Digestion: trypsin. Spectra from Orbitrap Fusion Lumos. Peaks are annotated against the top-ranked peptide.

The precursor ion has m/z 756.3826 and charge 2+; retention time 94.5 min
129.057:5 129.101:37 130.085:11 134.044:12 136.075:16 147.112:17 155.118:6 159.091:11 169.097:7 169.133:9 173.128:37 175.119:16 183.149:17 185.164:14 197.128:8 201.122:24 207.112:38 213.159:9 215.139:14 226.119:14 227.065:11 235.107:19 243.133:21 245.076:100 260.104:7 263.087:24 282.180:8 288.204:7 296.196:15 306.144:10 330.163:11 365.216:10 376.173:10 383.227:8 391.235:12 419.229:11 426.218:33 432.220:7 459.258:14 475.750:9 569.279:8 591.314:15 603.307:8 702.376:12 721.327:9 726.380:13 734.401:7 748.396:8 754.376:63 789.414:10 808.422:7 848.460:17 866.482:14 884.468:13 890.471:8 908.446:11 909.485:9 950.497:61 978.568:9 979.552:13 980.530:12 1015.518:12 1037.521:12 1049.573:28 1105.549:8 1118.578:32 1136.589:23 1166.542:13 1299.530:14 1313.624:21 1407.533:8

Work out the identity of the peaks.
134.044 y1 +D; 263.087 y2 +E; 376.173 y3 +I; 235.107 b2 +SF; 591.314 b5 +IKD; 754.376 b6 +Y; 426.218 b7²⁺ +P; 950.497 b8 +V; 475.750 b8²⁺; 1049.573 b9 +V; 1136.589 b10 +S; 245.076 y2-H2O; 459.258 b4-NH3; 1118.578 b10-H2O; 207.112 a2; 726.380 a6; 169.133 int. PV-CO; 173.128 int. SI-CO; 197.128 int. PV; 201.122 int. SI; 215.139 int. IE-CO; 243.133 int. IE; 296.196 int. PVV; 330.163 int. SIE; 383.227 int. PVVS; 136.075 Y immonium

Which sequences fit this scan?
SFIKDYPVVSIED - secure

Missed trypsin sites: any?
1, on the C-terminal side of K4.

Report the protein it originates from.
Alpha-enolase (ENO1, P06733), residues 282 to 294.

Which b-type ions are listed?
b2, b5, b6, b7, b8, b9 and b10.

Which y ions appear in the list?
y1, y2 and y3.